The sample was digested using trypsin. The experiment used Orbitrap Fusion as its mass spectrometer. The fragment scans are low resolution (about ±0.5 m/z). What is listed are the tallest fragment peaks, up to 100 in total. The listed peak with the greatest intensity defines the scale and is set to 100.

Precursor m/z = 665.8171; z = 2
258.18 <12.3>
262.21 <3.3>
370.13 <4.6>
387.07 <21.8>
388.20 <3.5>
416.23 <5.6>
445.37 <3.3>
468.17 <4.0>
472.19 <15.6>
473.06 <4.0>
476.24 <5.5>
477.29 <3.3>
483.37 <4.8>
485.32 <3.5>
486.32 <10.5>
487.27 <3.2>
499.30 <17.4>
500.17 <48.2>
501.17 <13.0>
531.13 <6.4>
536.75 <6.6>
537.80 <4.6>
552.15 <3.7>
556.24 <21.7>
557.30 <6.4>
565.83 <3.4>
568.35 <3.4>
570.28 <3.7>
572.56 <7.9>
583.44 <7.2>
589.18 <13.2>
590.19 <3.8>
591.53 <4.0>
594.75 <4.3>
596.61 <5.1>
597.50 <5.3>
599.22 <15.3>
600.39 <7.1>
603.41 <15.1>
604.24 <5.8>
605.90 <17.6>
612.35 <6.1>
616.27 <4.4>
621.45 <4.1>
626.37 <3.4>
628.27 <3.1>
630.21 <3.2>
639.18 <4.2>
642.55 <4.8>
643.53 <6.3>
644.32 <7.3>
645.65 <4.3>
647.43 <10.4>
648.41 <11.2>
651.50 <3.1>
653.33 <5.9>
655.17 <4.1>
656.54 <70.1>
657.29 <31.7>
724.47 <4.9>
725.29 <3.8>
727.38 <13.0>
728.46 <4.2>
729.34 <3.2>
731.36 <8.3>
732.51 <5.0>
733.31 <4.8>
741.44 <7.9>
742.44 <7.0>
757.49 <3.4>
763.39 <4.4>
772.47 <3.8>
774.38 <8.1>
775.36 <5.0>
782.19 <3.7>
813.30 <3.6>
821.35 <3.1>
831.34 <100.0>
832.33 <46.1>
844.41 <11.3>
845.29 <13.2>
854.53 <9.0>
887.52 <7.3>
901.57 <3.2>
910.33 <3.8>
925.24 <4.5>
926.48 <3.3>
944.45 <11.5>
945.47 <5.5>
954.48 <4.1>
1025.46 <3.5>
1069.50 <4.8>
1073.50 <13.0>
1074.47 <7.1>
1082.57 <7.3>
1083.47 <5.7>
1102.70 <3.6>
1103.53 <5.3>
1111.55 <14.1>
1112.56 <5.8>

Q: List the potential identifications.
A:
* WAEIPEEVDSR (99%)

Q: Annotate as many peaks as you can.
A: 258.18 (b2) | 262.21 (y2) | 387.07 (b3) | 388.20 (b3 iso1) | 472.19 (a4) | 476.24 (y4) | 500.17 (b4) | 501.17 (b4 iso1) | 656.54 (p-H2O++) | 813.30 (y7-H2O) | 831.34 (y7) | 832.33 (y7 iso1) | 944.45 (y8) | 945.47 (y8 iso1) | 954.48 (b8) | 1069.50 (b9) | 1073.50 (y9) | 1074.47 (y9 iso1)